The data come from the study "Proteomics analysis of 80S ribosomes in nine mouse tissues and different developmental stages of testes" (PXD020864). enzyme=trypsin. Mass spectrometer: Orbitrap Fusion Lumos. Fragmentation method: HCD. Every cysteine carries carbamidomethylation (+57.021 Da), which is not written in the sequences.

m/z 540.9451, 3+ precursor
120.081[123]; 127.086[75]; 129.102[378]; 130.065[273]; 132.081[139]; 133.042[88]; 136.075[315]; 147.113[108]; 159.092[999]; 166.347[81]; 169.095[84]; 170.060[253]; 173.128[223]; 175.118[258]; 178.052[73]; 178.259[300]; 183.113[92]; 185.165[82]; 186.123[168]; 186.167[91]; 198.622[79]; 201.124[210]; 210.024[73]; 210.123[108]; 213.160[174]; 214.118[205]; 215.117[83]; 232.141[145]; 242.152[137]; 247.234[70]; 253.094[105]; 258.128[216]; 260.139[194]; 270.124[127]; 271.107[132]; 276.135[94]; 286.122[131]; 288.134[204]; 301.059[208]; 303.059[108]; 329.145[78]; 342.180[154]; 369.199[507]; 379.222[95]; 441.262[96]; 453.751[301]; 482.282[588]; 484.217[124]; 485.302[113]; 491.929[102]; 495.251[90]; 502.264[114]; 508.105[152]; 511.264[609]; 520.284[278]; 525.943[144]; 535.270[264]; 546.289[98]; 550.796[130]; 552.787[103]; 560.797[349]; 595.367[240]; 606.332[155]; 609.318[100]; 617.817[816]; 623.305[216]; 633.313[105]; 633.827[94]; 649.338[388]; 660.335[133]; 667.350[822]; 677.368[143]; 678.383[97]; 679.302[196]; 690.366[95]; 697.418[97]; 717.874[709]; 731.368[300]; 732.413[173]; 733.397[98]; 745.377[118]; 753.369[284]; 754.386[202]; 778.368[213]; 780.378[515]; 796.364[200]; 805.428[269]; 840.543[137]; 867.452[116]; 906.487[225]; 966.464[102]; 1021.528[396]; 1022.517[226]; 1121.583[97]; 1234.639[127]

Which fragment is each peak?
{"y1 +R": 175.12, "y2 +G": 232.14, "y3 +H": 369.20, "y4 +I": 482.28, "y5 +I": 595.37, "y8 +SSH": 906.49, "y8++": 453.75, "y9 +D": 1021.53, "y9++": 511.26, "y10++ +V": 560.80, "y11 +N": 1234.64, "y11++": 617.82, "y12++ +V": 667.35, "y13++ +T": 717.87, "b2 +WT": 288.13, "y2-NH3": 215.12, "b2-H2O": 270.12, "b4-NH3": 484.22, "a2": 260.14, "precursor-NH3+++": 535.27, "int(TV-CO)": 173.13, "int(TV-H2O)": 183.11, "int(VN-CO)": 186.12, "int(TV)": 201.12, "int(VN)": 214.12, "int(NVD)": 329.15, "Imm-W": 159.09}

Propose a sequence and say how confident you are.
WTVNVDSSHIIHGR
ID confidence: confident, 99%

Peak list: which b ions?
b2.

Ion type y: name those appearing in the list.
y1, y2, y3, y4, y5, y8, y9, y10, y11, y12 and y13.